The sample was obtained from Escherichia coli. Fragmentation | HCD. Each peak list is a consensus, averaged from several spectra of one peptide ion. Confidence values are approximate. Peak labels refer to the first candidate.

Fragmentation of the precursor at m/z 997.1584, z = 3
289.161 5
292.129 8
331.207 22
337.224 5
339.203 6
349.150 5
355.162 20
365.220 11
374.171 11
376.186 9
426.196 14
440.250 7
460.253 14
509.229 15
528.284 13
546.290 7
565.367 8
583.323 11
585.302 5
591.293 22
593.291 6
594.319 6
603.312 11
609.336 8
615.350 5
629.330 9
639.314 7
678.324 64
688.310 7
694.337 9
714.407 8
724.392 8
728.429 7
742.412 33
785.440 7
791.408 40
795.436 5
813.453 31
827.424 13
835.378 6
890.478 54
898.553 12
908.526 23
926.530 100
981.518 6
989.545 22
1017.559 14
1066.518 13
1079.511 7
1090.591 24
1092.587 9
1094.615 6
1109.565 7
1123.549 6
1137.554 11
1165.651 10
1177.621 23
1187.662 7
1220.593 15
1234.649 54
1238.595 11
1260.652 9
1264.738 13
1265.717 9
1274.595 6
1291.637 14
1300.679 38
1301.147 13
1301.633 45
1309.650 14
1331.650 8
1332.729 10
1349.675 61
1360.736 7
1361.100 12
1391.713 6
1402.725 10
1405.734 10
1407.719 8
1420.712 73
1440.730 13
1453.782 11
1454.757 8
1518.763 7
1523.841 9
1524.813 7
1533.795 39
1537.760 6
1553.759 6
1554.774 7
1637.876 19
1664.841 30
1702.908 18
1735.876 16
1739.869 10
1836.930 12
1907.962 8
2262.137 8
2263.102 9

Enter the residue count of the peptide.
30 residues in total.

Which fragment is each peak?
331.207: y3
339.203: b4
355.162: int(PQE)
374.171: int(TSAN)
426.196: int(PQEA)
440.250: b5
460.253: y4
591.293: y5
678.324: y6
791.408: y7
890.478: y8
989.545: y9
1066.518: b11
1090.591: y10
1109.565: a12
1137.554: b12
1177.621: y11
1220.593: b13-H2O
1234.649: y12
1238.595: b13
1291.637: b14-H2O
1309.650: b14
1349.675: y13
1420.712: y14
1533.795: y15

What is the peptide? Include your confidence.
PAAVTSANPQEATAM(ox)LADGSTVVLSMEGVR
Chance of being right: 99%

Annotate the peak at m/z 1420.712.
At m/z 1420.712 the ion is y14, which denotes the last 14 residues (ADGSTVVLSMEGVR), charge 1+.

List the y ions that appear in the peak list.
y3, y4, y5, y6, y7, y8, y9, y10, y11, y12, y13, y14 and y15.